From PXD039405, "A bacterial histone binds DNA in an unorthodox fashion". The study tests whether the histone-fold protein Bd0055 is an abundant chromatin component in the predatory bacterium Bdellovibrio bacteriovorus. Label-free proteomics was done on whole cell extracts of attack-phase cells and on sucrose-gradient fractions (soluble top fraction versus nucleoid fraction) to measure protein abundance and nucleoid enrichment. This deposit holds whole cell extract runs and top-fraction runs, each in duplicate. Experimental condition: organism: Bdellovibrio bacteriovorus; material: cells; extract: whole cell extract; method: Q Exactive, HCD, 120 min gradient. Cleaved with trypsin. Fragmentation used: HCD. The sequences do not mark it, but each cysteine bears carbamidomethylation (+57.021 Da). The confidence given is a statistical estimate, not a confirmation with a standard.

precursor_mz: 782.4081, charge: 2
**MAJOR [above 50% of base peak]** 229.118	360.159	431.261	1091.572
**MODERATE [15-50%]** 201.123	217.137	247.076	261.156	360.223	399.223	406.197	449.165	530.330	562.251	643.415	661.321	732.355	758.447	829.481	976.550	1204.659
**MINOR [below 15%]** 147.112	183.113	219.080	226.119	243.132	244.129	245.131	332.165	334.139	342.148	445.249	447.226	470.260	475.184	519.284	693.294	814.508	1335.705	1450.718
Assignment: IDMIDFADLVAVNK (prob. 99%)
Mods: none
Chemical formula: C70H114N16O22S
Explained intensity: 84%
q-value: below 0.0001
Taxon: Bdellovibrio bacteriovorus
Neutral mass: 1562.802 Da
Identified fragments: 147.11 (y1) | 201.12 (a2) | 217.14 (MI-CO internal) | 219.08 (DM-CO internal) | 229.12 (b2) | 244.13 (y2-NH3) | 245.13 (MI internal) | 247.08 (DM internal) | 261.16 (y2) | 332.17 (a3) | 334.14 (DFA internal) | 342.15 (b3-H2O) | 360.16 (b3) | 360.22 (y3) | 399.22 (ADLV internal) | 431.26 (y4) | 447.23 (IDFA internal) | 449.17 (DFAD internal) | 475.18 (DMID internal) | 530.33 (y5) | 643.42 (y6) | 758.45 (y7) | 829.48 (y8) | 976.55 (y9) | 1091.57 (y10) | 1204.66 (y11) | 1335.71 (y12) | 1450.72 (y13)